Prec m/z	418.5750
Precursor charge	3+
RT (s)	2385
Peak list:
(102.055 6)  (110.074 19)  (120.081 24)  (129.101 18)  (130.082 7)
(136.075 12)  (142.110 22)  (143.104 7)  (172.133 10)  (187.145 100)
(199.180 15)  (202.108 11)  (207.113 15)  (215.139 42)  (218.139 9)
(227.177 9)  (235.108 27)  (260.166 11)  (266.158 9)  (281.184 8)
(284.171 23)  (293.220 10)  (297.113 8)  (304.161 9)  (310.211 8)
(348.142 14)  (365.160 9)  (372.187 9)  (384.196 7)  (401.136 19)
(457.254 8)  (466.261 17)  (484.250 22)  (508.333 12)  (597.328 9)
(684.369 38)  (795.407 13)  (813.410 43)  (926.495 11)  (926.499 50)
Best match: ITILESLAEHK, probability 99%
Mods: none | Formula: C56H96N14O18 | Monoisotopic mass: 1252.7027 Da | Error: +0.4 ppm | Bonds covered: 8 of 10 | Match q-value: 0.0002
Peak annotations:
102.055	immonium E
129.101	y1-18
187.145	a2
199.180	IL-28 internal
207.113	y3^2
215.139	b2
227.177	IL internal
284.171	y2
310.211	b3-18
484.250	y4
597.328	y5
684.369	y6
795.407	y7-18
813.410	y7
926.495	y8

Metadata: The proteins had been digested by trypsin.